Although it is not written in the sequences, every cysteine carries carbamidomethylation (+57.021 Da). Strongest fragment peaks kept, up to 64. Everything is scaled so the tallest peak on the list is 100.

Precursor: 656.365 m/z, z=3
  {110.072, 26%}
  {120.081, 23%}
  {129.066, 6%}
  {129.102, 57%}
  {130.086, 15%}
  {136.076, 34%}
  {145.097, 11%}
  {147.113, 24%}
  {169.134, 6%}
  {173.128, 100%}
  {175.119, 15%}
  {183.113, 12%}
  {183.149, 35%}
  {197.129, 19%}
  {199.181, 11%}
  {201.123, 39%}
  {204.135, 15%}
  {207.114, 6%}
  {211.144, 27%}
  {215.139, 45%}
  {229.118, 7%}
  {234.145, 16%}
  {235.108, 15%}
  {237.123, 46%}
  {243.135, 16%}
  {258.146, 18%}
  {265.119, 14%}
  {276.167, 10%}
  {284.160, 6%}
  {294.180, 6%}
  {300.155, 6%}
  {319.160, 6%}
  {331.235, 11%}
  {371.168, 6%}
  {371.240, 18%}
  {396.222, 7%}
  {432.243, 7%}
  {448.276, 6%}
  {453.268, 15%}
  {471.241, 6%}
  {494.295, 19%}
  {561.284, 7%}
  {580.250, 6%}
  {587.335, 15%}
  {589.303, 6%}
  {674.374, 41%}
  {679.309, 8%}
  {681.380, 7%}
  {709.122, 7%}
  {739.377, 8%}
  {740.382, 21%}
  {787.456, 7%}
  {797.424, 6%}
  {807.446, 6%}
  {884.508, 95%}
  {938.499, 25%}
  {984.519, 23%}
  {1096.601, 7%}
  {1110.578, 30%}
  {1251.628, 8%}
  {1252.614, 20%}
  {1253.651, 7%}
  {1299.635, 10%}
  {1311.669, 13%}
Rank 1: IKSEMPLGQVPILEIDGK [98%]
Mods: none
Formula: C88H151N21O27S
Monoisotopic mass: 1966.0809 Da
Explained intensity: 28%
From protein: glutathione transferase (GstS1, C3VMN1)
Measured neutral mass: 1966.073 Da
Peak identities: 147.113: y1 | 204.135: y2 | 319.160: y3 | 432.243: y4 | 561.284: y5 | 674.374: y6 | 787.456: y7 | 884.508: y8 | 589.303: b5 | 984.519: b9 | 129.102: y1-H2O | 130.086: y1-NH3 | 681.380: y13-NH3^2 | 396.222: int. PLGQ | 453.268: int. PILE

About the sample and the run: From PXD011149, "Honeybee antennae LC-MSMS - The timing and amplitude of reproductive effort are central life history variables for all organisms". Species sampled: Apis mellifera. Proteins were proteolysed with trypsin. Analysis was carried out on Q Exactive.